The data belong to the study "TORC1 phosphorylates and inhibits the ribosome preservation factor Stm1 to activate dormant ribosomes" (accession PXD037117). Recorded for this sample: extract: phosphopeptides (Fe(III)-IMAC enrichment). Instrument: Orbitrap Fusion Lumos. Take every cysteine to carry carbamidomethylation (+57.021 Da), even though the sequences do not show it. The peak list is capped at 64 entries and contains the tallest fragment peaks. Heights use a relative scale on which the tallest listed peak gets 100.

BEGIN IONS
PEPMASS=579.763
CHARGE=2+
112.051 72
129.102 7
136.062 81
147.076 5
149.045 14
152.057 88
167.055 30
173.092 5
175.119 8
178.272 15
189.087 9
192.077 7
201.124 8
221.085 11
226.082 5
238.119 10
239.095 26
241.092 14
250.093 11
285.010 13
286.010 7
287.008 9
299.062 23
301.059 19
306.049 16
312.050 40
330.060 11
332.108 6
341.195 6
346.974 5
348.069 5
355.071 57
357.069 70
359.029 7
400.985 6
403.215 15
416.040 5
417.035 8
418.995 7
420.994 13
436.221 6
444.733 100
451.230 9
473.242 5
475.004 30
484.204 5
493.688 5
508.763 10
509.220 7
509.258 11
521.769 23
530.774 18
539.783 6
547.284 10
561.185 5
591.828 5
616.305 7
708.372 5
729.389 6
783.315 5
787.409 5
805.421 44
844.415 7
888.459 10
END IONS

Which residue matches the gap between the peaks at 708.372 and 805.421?
Peak-to-peak difference 97.049; matches proline (P), residue mass 97.053.

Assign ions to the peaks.
175.119: y(1)+, 451.230: y(3)+, 708.372: y(5)+, 805.421: y(6)+, 403.215: y(6)++, 173.092: b(2)+, 787.409: y(6)-H2O+, 888.459: y(7)-H3PO4+, 444.733: y(7)-H3PO4++, 530.774: prec-H3PO4++

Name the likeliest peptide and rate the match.
ATT(ph)PEKFER (prob. 0.99)